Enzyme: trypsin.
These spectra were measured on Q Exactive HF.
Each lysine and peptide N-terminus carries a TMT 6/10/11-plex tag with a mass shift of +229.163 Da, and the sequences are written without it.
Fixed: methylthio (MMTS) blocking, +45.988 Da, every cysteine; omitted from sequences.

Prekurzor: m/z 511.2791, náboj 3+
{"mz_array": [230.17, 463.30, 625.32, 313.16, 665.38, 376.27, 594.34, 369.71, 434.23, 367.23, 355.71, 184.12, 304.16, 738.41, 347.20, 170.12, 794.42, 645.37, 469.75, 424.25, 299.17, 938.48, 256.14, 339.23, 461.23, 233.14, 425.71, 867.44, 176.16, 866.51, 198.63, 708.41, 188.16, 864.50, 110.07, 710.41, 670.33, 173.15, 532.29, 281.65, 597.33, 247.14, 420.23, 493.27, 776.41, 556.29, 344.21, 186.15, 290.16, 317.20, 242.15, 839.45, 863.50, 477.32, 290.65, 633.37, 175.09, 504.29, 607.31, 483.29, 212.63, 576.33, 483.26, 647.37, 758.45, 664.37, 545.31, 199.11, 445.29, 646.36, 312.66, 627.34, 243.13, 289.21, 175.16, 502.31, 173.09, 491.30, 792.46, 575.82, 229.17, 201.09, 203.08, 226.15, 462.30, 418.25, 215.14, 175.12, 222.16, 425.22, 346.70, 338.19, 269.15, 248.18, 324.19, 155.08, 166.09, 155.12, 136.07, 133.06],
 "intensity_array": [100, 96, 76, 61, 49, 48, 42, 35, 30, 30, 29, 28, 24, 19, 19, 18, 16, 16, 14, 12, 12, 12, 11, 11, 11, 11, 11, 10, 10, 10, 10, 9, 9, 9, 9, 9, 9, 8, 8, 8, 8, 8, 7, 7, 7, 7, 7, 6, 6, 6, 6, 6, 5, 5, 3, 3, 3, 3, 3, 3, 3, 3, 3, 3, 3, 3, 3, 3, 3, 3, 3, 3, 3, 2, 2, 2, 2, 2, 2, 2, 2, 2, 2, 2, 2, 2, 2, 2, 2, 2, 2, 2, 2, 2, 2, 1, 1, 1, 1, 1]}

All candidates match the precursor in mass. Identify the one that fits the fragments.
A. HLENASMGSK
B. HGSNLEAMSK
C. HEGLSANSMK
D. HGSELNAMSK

Answer: B, HGSNLEAMSK.

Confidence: secure
Peaks accounted for: 110.07: imm H, 173.09: internal-EA-CO, 175.09: internal-AM-CO, 184.12: b1++, 201.09: internal-EA, 203.08: internal-AM, 212.63: b2++, 215.14: internal-LE-CO, 230.17: tag ion, 243.13: internal-LE, 247.14: b3-H2O++, 256.14: b3++, 304.16: b4-H2O++, 313.16: b4++, 324.19: y4-H2O++, 339.23: a1, 367.23: b1, 369.71: b5++, 376.27: y1, 424.25: b2, 425.22: b6-H2O++, 425.71: b6-NH3++, 434.23: b6++, 445.29: y2-H2O, 461.23: b7-NH3++, 463.30: y2, 469.75: b7++, 483.29: a3, 493.27: b3-H2O, 576.33: y3-H2O, 594.34: y3, 597.33: a4, 607.31: b4-H2O, 625.32: b4, 647.37: y4-H2O, 665.38: y4, 710.41: a5, 738.41: b5, 776.41: y5-H2O, 794.42: y5, 938.48: b7